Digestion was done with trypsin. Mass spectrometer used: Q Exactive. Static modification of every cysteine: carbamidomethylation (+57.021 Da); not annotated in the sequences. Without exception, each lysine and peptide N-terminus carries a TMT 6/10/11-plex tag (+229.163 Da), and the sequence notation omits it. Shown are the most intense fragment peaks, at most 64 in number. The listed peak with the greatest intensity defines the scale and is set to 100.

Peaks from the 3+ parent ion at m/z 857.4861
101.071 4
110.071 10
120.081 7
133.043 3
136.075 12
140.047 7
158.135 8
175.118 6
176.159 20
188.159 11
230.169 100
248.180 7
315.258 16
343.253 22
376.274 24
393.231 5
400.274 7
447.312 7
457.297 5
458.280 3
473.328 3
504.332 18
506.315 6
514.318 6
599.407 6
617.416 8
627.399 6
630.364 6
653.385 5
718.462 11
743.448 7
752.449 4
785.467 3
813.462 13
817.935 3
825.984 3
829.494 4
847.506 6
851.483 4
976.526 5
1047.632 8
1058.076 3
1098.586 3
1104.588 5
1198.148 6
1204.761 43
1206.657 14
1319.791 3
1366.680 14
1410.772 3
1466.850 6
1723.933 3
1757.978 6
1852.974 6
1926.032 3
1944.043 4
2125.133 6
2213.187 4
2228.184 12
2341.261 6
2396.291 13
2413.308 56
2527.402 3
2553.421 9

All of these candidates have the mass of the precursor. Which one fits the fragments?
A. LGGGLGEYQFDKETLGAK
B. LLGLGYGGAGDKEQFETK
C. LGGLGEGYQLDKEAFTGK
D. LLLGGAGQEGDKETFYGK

Option A: LGGGLGEYQFDKETLGAK.

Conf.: near certain, 99%
Annotated peaks: 101.071 (immonium Q) | 120.081 (immonium F) | 136.075 (immonium Y) | 230.169 (intact tag) | 315.258 (a1) | 343.253 (b1) | 376.274 (y1) | 400.274 (b2) | 447.312 (y2) | 457.297 (b3) | 504.332 (y3) | 514.318 (b4) | 599.407 (y4-H2O) | 617.416 (y4) | 627.399 (b5) | 718.462 (y5) | 785.467 (a7) | 813.462 (b7) | 829.494 (y6-H2O) | 847.506 (y6) | 851.483 (p-H2O 3+) | 976.526 (b8) | 1104.588 (b9) | 1204.761 (y7) | 1319.791 (y8) | 1366.680 (b11) | 1466.850 (y9) | 1723.933 (b12) | 1757.978 (y11) | 1852.974 (b13) | 1926.032 (y13-H2O) | 1944.043 (y13) | 2228.184 (y17)